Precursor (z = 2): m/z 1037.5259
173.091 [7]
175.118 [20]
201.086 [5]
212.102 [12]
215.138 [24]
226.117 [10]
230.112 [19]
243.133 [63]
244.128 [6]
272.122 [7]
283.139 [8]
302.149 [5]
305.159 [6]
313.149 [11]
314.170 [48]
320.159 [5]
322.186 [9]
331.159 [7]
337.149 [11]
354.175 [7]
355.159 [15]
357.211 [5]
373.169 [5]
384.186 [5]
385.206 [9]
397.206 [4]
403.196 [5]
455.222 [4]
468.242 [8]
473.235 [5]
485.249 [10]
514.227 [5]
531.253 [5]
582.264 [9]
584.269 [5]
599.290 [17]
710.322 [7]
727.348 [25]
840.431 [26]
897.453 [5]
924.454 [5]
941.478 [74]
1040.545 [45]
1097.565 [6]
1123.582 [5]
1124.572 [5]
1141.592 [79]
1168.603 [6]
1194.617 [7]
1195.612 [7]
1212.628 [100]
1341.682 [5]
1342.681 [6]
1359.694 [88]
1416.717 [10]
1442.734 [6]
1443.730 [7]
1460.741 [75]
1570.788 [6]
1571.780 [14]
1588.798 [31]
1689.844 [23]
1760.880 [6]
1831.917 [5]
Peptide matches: {"IEAATQTFATVTLQNYFR": 0.99}
Elemental formula: C94H144N24O29; Theoretical neutral mass: 2073.0531 Da; Intensity explained: 89%; Cleavages seen: 16 of 17; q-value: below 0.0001; Organism: Flavobacterium johnsoniae
Fragment matches:
173.091  internal-AT
175.118  y1
201.086  internal-EA
212.102  internal-TQ-H2O
215.138  a2
226.117  internal-AAT-H2O
230.112  internal-TQ
243.133  b2
244.128  internal-AAT
272.122  internal-EAA
302.149  internal-TFA-H2O
305.159  y2-NH3
313.149  internal-TQT-H2O
314.170  b3
320.159  internal-TFA
322.186  y2
331.159  internal-TQT
357.211  a4
373.169  internal-EAAT
385.206  b4
468.242  b5-H2O
485.249  y3
582.264  y4-NH3
599.290  y4
710.322  y5-NH3
727.348  y5
840.431  y6
924.454  y7-NH3
941.478  y7
1040.545  y8
1123.582  y9-H2O
1124.572  y9-NH3
1141.592  y9
1194.617  y10-H2O
1195.612  y10-NH3
1212.628  y10
1341.682  y11-H2O
1342.681  y11-NH3
1359.694  y11
1442.734  y12-H2O
1443.730  y12-NH3
1460.741  y12
1570.788  y13-H2O
1588.798  y13
1689.844  y14
1760.880  y15
1831.917  y16

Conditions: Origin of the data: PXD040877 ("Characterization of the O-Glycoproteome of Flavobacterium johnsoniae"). Derived from Flavobacterium johnsoniae UW101. Recorded for this sample: strain: UW101; material: soluble fraction; extract: SDS-PAGE gel bands, trypsin digest. Enzymatic digestion was performed using trypsin. Instrument used: Orbitrap Fusion Lumos.